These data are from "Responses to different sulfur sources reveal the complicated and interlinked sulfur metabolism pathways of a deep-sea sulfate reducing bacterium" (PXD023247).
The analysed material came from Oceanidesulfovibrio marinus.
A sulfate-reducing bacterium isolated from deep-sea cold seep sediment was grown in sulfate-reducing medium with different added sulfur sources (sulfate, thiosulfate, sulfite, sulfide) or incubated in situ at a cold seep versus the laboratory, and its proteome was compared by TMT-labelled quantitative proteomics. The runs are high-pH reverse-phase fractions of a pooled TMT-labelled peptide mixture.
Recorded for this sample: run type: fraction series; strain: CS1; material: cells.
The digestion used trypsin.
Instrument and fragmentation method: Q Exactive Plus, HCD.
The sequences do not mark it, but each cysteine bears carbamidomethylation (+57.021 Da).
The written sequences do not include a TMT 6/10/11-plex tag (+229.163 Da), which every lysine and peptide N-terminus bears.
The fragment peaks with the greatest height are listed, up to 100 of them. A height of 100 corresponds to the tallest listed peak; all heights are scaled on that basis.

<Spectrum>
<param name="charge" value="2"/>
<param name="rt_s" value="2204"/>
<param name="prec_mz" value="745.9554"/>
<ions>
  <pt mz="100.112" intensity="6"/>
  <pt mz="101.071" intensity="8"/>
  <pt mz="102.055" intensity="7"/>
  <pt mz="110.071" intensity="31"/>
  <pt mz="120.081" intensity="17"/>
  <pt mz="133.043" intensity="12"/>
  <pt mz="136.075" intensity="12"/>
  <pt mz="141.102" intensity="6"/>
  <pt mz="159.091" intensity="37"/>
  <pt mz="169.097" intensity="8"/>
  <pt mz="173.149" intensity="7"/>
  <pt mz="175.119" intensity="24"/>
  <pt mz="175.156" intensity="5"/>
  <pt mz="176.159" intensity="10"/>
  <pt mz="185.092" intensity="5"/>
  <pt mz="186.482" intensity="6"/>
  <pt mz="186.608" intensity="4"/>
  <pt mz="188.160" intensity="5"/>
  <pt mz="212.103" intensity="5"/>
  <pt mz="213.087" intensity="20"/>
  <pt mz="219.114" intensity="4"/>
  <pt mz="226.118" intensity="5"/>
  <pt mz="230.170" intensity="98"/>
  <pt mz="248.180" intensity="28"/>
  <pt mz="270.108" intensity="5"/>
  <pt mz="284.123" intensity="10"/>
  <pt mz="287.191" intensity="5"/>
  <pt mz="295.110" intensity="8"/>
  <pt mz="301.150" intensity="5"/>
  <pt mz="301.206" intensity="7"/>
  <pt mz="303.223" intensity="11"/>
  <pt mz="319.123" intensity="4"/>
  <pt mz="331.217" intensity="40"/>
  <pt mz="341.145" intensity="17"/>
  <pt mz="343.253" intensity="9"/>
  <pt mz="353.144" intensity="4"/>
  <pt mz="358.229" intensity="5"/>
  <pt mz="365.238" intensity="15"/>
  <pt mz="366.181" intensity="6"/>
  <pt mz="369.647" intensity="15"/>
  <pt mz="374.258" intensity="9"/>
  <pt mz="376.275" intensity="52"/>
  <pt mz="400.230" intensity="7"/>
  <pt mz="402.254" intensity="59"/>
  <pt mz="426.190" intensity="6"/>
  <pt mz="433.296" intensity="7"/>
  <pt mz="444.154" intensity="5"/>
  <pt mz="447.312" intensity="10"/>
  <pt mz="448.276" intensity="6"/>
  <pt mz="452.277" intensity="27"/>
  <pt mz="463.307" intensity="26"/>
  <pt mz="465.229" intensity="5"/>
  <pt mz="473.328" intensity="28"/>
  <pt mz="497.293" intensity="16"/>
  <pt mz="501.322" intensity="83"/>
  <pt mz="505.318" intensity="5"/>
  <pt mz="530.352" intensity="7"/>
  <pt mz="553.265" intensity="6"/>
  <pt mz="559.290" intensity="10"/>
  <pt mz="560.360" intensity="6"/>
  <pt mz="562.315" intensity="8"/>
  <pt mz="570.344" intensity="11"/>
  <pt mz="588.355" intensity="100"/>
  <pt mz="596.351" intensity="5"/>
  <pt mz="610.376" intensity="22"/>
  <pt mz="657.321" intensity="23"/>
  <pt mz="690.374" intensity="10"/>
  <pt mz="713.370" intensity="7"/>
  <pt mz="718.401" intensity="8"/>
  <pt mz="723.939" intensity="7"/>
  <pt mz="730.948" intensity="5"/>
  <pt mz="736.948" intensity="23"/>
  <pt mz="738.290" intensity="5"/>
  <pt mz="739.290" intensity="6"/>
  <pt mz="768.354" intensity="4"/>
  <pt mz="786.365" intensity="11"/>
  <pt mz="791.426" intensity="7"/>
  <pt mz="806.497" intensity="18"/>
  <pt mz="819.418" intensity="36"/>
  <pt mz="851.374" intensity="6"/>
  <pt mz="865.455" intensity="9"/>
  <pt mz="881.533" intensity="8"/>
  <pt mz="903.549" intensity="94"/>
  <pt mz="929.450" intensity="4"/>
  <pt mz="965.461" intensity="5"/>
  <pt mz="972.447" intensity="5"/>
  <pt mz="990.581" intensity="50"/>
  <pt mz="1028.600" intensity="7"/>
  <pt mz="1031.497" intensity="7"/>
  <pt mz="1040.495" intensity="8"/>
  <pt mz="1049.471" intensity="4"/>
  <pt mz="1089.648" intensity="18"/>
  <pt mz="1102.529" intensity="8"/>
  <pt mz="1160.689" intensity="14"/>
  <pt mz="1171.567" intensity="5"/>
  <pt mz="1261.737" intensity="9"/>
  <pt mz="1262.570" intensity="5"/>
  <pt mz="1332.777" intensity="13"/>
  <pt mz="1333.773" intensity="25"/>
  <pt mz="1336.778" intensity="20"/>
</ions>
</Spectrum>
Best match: TAVSPPVFSK [99%]
PTMs: only the fixed ones
Monoisotopic mass: 1489.8910 Da
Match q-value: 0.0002
Order not shown by the fragments: P6-V7
Assignments:
376.275 y1
463.307 y2
610.376 y3
806.497 y5
903.549 y6
452.277 y6++
990.581 y7
1089.648 y8
1160.689 y9
331.217 b1
402.254 b2
501.322 b3
588.355 b4
881.533 b7
1028.600 b8
570.344 b4-H2O
303.223 a1
374.258 a2
473.328 a3
560.360 a4
736.948 parent-H2O++
185.092 internal-SP
120.081 imm F
230.170 cleaved tag